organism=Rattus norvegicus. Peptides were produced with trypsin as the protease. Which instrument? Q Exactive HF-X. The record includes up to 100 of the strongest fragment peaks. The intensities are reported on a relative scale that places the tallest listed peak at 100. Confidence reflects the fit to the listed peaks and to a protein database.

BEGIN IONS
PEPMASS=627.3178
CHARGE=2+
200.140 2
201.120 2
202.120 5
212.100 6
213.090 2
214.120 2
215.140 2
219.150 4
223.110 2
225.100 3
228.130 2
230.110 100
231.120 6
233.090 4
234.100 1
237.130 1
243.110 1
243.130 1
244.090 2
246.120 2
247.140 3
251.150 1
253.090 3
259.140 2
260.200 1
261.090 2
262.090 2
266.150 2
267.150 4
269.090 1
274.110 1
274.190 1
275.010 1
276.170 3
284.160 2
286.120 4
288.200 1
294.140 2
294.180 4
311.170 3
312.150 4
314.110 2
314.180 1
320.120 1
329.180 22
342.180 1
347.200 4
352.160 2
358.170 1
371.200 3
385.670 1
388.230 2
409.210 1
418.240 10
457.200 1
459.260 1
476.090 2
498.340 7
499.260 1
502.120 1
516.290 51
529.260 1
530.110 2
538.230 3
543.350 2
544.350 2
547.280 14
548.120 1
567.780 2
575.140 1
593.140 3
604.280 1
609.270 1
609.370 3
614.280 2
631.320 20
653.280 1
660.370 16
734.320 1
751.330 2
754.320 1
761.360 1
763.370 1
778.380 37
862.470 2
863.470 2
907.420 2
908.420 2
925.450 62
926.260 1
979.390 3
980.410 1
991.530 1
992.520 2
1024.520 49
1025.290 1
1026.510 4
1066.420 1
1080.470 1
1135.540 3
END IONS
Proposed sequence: TQVFFDGANVR
Reliability: 99%
Modified residues: none | Chemical formula: C56H84N16O17 | Calculated monoisotopic mass: 1252.6200 Da | Explained intensity: 67% | Termini: one end was not made by the enzyme | Order not fixed by the main ion series: T1-Q2, V10-R11
Interpreted peaks: a2 at 202.120 | b2-H2O at 212.100 | b2-NH3 at 213.090 | internal NV at 214.120 | b2 at 230.110 | internal GAN at 243.110 | internal DGA at 244.090 | y2 at 274.190 | b3-H2O at 311.170 | b3-NH3 at 312.150 | b3 at 329.180 | y3-NH3 at 371.200 | y3 at 388.230 | y4 at 459.260 | y5-NH3 at 499.260 | y5 at 516.290 | y10-H2O²⁺ at 567.780 | y6-NH3 at 614.280 | y6 at 631.320 | y7-NH3 at 761.360 | y7 at 778.380 | y8-NH3 at 908.420 | y8 at 925.450 | y9 at 1024.520 | y10-NH3 at 1135.540